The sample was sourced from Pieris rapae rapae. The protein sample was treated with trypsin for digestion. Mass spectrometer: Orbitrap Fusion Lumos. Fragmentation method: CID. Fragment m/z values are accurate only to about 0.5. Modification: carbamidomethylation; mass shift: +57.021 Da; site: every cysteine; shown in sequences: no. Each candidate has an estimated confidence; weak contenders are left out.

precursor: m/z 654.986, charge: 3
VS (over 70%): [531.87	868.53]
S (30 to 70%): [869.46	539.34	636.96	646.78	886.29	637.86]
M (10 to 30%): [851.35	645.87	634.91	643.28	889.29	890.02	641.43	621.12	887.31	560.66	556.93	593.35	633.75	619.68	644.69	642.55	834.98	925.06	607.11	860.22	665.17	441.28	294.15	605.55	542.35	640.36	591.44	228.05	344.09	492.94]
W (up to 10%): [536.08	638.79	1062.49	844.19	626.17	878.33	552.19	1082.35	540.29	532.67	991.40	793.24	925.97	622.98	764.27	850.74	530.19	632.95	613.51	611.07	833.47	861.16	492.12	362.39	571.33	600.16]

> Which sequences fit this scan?
INPREEFPESVEYEPK
Estimated probability: 99%

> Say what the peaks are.
b2+ 228.05, b8++ 492.12, y9-H2O++ 530.19, y4+ 536.08, y9++ 539.34, b9++ 556.93, b10-H2O++ 591.44, b5-NH3+ 593.35, b10++ 600.16, y5+ 665.17, y6+ 764.27, y7-H2O+ 833.47, y7+ 851.35, y14++ 868.53, b7+ 886.29, b7+ M+1 887.31

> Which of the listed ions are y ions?
y4, y5, y6, y7, y9 and y14.

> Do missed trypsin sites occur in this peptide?
Missed after R4; count 1.

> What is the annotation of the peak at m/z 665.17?
m/z 665.17 is labelled y5+, which refers to the last 5 residues (EYEPK), charge 1+.

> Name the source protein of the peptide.
Uncharacterized protein (PIBRA_LOCUS11837, A0A9P0TRC7, Pieris brassicae), residues 195 to 210 (not unique: other genes encoding it, 1).